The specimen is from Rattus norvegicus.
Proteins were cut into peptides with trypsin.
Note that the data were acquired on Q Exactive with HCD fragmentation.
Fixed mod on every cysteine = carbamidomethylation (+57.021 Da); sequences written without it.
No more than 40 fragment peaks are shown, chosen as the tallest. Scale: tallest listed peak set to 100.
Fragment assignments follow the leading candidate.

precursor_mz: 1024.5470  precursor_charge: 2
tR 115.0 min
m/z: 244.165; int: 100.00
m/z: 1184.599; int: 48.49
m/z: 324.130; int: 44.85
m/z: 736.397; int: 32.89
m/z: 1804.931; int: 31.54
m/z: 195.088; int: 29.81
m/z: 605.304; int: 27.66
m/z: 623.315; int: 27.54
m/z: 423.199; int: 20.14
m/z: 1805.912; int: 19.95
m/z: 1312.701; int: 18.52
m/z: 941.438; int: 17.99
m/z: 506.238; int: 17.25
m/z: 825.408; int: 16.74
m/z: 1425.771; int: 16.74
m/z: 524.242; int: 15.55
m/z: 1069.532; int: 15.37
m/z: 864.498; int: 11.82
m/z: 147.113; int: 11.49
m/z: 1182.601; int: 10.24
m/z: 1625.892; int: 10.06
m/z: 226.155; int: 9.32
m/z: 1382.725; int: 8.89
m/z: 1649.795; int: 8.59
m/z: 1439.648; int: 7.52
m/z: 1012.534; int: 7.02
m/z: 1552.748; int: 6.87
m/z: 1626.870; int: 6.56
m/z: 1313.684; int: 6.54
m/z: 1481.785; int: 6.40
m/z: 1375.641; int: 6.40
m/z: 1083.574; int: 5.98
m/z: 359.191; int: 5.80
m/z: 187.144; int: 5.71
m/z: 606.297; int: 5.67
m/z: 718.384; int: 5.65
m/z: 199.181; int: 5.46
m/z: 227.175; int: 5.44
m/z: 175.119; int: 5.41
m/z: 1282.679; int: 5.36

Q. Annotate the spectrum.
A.
m/z 147.113: y1 +K
m/z 244.165: y2 +P
m/z 359.191: y3 +D
m/z 1184.599: y10
m/z 1312.701: y11 +K
m/z 1425.771: y12 +L
m/z 1625.892: y14 +TV
m/z 195.088: b2 +GH
m/z 324.130: b3 +E
m/z 423.199: b4 +V
m/z 524.242: b5 +T
m/z 623.315: b6 +V
m/z 736.397: b7 +L
m/z 864.498: b8 +K
m/z 1282.679: b12
m/z 1804.931: b16
m/z 226.155: y2-H2O
m/z 1069.532: y9-H2O
m/z 506.238: b5-H2O
m/z 605.304: b6-H2O
m/z 718.384: b7-H2O

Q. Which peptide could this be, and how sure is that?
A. {"GHEVTVLKPSAYFFLDPK": "99%"}